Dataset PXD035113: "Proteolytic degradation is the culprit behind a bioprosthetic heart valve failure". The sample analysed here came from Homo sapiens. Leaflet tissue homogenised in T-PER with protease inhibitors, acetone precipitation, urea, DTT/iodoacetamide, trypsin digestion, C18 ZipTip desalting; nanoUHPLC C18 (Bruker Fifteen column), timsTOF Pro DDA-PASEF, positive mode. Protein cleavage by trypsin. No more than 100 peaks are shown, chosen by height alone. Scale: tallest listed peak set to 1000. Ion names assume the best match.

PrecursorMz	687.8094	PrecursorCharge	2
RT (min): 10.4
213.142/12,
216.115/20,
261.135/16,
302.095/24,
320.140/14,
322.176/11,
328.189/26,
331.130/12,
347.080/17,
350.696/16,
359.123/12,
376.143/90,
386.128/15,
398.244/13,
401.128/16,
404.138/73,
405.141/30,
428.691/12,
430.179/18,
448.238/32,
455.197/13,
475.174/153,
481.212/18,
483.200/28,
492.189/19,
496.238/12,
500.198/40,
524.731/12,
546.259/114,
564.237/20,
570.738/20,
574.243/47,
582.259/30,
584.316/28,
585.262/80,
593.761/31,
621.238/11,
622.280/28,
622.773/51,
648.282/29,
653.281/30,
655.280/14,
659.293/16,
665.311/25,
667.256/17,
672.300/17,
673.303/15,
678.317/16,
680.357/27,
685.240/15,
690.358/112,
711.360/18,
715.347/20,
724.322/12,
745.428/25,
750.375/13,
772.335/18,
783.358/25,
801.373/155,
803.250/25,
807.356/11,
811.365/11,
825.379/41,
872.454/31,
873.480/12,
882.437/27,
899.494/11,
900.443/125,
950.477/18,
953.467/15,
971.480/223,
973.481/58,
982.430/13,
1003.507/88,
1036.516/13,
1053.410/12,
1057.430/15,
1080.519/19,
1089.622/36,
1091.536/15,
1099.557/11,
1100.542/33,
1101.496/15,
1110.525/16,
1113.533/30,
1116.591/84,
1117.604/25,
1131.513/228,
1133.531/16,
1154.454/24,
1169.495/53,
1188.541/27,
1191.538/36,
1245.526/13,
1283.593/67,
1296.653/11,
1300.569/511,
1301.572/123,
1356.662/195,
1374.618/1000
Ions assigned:
mz,ion
216.115,a1
376.143,a2
386.128,b2-18
404.138,b2
405.141,b2 isotope
448.238,y4
475.174,b3
564.237,b9^2
574.243,b4
783.358,y7-18
801.373,y7
882.437,y8-18
900.443,y8
953.467,y9-18
971.480,y9
1131.513,y10
1374.618,p
Peptide call: (cam)-WC(cam)AVSEHEATK - 0.90
Modifications: carbamidomethylation on the N-terminus and carbamidomethylation on C2
Elemental formula: C58H87N17O20S
Backbone bonds with an ion: 6 of 10
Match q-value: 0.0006
Protein: Serotransferrin (TF, P02787)
Protein positions: 27-37
Species: Homo sapiens